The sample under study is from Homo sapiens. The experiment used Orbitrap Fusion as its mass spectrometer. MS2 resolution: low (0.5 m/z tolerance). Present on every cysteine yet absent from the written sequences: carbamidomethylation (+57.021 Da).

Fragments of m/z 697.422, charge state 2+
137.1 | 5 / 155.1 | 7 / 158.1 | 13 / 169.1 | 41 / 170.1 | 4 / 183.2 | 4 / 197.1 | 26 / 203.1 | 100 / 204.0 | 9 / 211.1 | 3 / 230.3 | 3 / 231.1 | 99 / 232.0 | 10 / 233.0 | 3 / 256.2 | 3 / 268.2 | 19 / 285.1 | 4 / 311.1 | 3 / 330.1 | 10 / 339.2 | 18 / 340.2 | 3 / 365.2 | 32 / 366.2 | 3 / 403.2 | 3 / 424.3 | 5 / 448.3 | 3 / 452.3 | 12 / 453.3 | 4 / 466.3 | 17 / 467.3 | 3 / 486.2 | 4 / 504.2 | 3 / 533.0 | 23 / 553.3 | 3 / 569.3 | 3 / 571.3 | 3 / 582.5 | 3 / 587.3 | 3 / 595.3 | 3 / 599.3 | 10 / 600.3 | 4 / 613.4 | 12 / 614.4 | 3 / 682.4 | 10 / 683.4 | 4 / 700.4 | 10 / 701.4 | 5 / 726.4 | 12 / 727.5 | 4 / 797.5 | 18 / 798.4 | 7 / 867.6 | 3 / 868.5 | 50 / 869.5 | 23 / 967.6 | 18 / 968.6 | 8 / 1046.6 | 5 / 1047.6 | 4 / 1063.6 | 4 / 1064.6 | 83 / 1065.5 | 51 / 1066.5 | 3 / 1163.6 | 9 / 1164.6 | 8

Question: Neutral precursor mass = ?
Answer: The m/z less the proton mass (1.00728), all multiplied by 2, is 1392.829 Da.

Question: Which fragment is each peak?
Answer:
- y1, 155.1
- y2, 268.2
- y3, 365.2
- y4, 466.3
- y5, 613.4
- y6, 726.4
- y7, 797.5
- y8, 868.5
- y9, 967.6
- y10, 1064.6
- y10^2, 533.0
- y11, 1163.6
- y11^2, 582.5
- b2, 231.1
- b3, 330.1
- y1-H2O, 137.1
- y4-H2O, 448.3
- y5-H2O, 595.3
- y10-H2O, 1046.6
- a2, 203.1
- a6, 569.3
- y3 M+1, 366.2
- y4 M+1, 467.3
- y5 M+1, 614.4
- y6 M+1, 727.5
- y7 M+1, 798.4
- y8 M+1, 869.5
- y9 M+1, 968.6
- y10 M+1, 1065.5
- y11 M+1, 1164.6

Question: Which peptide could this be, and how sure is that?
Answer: MVVPVAALFTPLK(+8.01) (very high, 99%)

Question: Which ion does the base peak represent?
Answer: What appears at m/z 203.1 is a2, namely the first 2 residues (MV), charge 1+, minus CO.